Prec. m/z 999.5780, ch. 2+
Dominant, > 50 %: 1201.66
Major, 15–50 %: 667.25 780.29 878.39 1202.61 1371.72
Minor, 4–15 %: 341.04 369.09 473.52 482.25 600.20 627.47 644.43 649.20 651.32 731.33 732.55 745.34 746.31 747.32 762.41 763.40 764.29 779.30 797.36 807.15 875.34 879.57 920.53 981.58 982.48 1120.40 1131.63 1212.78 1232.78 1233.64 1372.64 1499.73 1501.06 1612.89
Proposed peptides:
  QTGVIQGLPLLFSGNNLVK (fairly confident, 90%)
Monoisotopic mass: 1997.1310 Da; Precursor mass error: +5.2 ppm; Backbone bonds with an ion: 7 of 18; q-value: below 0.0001; From protein: N-acetylmuramoyl-L-alanine amidase AmiB (amiB, P26365); Position in protein: 65-83; Taxon: Escherichia coli; Observed mass: 1997.141 Da
Interpreted peaks: 369.09 -> b4-NH3 | 482.25 -> b5-NH3 | 644.43 -> y6 | 667.25 -> b7-NH3 | 731.33 -> y7 | 779.30 -> b8-H2O | 780.29 -> b8-NH3 | 797.36 -> b8 | 807.15 -> y15 2+ | 878.39 -> y8 | 879.57 -> y8 isotope | 1201.66 -> y11 | 1202.61 -> y11 isotope | 1371.72 -> y13 | 1372.64 -> y13 isotope | 1499.73 -> y14 | 1612.89 -> y15

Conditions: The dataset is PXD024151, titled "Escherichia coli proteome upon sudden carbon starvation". Taxonomy: Escherichia coli. The study compares the proteome of Escherichia coli in exponential growth in LB with cells that were suddenly shifted to carbon-free M9 salts for 4 hours. Each condition has two biological replicates, analysed label-free. The sample: material: cells. Digestion of the proteins employed trypsin. The peptide ions were fragmented by CID; the mass spectrometer was LTQ Orbitrap Elite. Fragments were measured at unit resolution, so match them within 0.5 m/z.